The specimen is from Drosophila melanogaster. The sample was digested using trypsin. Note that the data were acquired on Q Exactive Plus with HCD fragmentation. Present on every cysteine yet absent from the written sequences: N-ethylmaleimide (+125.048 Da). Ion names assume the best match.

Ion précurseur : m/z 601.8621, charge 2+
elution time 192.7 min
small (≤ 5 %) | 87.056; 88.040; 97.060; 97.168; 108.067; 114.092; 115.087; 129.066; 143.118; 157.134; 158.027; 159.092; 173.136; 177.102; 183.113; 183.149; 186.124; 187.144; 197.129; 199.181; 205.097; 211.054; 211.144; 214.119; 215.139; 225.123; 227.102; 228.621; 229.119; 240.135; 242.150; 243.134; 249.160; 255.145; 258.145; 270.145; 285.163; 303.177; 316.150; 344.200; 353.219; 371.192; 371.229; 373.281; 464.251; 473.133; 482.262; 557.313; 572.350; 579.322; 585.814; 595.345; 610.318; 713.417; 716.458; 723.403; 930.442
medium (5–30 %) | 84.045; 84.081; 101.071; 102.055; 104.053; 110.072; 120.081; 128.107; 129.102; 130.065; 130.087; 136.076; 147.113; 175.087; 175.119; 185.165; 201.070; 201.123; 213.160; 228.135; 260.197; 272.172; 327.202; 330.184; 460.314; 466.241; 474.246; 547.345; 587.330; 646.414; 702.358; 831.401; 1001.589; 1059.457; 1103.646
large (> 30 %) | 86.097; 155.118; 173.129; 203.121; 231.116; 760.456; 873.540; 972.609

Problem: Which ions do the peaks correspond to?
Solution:
- imm. L/I, 86.097
- a2, 203.121
- b2, 231.116
- y9, 972.609
- y8, 873.540
- internal-SL-CO, 173.129
- y7, 760.456
- y1-H2O, 129.102
- y5, 547.345
- b3, 330.184
- imm. K-NH3, 84.081
- internal-SL, 201.123
- internal-VL-CO, 185.165
- y1, 147.113
- y6, 646.414
- y10, 1103.646
- internal-VL, 213.160
- y1-NH3, 130.087
- y2, 260.197
- internal-VLN, 327.202
- internal-LN, 228.135
- y4, 460.314
- imm. M, 104.053
- internal-SL-H2O, 183.113
- internal-MVL, 344.200
- y3, 373.281
- internal-NV, 214.119
- internal-NV-CO, 186.124
- imm. N, 87.056
- b5, 557.313

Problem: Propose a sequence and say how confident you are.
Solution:
- VMVLNVSSLLK, probability 99%

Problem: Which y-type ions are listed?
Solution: y1, y2, y3, y4, y5, y6, y7, y8, y9 and y10.

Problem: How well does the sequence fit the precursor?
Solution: Theoretical m/z = 601.8625, thus error = -0.7 ppm.